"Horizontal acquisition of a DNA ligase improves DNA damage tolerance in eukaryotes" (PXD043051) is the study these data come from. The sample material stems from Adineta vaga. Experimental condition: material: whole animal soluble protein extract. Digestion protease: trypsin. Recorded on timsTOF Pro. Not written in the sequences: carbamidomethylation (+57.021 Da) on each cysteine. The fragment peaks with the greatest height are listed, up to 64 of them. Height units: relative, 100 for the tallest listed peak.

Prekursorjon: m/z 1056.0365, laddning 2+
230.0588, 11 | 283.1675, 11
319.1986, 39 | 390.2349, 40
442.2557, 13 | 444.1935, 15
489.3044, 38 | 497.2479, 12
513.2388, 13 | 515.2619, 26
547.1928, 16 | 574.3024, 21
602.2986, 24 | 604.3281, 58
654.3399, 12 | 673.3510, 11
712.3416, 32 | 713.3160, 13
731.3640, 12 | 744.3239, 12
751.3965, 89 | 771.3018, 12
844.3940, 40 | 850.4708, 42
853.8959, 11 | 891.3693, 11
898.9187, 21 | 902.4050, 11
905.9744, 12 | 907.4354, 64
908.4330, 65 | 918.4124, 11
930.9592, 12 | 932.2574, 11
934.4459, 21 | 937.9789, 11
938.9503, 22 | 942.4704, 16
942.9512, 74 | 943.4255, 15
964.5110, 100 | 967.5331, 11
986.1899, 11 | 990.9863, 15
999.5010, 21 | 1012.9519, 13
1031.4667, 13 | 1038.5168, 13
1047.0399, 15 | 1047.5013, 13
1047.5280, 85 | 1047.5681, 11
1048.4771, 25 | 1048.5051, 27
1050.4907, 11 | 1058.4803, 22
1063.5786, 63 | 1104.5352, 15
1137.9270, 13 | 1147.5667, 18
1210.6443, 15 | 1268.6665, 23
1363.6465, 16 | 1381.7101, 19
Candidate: LLACGSQNGFVNIFDVATGK
How sure: firm, 99%
Molecular formula: C93H147N25O29S; Calculated mass: 2110.0517 Da; Precursor error: +3.2 ppm; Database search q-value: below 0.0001; Observed mass: 2110.058 Da
Fragment annotation:
497.2479,b5-H2O
515.2619,b5
574.3024,a6
602.2986,b6
712.3416,b7-H2O
713.3160,b7-NH3
844.3940,b8
850.4708,y8
898.9187,y17-NH3^2+
907.4354,y17^2+
934.4459,y18-NH3^2+
942.9512,y18^2+
964.5110,y9
990.9863,y19-NH3^2+
999.5010,y19^2+
1031.4667,b10-NH3
1047.0399,prec-H2O^2+
1047.5280,prec-NH3^2+
1048.4771,b10
1063.5786,y10
1147.5667,b11
1210.6443,y11
1381.7101,y13